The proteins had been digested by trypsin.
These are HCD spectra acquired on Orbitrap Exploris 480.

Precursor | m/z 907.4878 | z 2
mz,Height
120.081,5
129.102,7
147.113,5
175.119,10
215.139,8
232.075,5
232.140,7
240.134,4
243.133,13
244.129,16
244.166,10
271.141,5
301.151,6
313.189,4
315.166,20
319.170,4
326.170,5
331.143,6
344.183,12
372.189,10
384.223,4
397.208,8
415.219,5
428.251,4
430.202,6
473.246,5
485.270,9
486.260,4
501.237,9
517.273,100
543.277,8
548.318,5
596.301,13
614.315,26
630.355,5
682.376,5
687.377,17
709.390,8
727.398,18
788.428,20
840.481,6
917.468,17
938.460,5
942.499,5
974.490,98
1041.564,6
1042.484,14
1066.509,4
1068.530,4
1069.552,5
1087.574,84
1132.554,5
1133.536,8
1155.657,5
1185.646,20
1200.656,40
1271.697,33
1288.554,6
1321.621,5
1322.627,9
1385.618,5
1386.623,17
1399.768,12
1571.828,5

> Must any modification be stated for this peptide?
No modifications to list.

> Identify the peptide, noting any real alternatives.
LETAQAILGETGIPTSGR
ID confidence: firm, 99%
Other possibilities: -

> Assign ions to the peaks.
y1 (175.119); a2 (215.139); y2 (232.140); b2 (243.133); int AQA (271.141); int TAQ (301.151); int QAI (313.189); y3 (319.170); b3-H2O (326.170); b3 (344.183); int TAQA (372.189); int AQAI (384.223); b4-H2O (397.208); b4 (415.219); y5 (517.273); b5 (543.277); b6-H2O (596.301); b6 (614.315); y6 (630.355); y7 (687.377); b7-H2O (709.390); b7 (727.398); y8 (788.428); b8 (840.481); y9 (917.468); y10 (974.490); y11-H2O (1069.552); y11 (1087.574); y12 (1200.656); y13 (1271.697); y16 (1571.828)

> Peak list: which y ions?
y1, y2, y3, y5, y6, y7, y8, y9, y10, y11, y12, y13 and y16.